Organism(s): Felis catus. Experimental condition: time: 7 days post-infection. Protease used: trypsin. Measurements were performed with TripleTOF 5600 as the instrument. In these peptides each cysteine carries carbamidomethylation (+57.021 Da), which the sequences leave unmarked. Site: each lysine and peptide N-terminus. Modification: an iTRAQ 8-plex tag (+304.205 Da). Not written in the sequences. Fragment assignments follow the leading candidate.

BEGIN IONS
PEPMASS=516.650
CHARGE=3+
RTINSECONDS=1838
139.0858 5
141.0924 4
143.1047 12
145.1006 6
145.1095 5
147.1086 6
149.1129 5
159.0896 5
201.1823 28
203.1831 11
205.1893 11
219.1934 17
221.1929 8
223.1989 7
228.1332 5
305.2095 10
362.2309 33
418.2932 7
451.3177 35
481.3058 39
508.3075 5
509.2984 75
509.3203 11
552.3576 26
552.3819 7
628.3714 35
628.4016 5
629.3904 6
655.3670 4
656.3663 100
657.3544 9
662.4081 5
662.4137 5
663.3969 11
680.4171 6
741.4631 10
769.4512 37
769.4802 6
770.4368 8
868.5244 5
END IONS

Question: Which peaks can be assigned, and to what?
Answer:
y1 451.3177
y2 552.3576
y3 680.4171
b1 362.2309
b2 509.2984
b3 656.3663
b4 769.4512
b5 868.5244
y3-H2O 662.4137
y3-NH3 663.3969
a2 481.3058
a3 628.3714
internal VQ 228.1332
cleaved tag 305.2095

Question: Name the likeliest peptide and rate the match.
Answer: GFFLVQTK
Match probability: 0.99

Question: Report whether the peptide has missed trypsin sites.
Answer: No.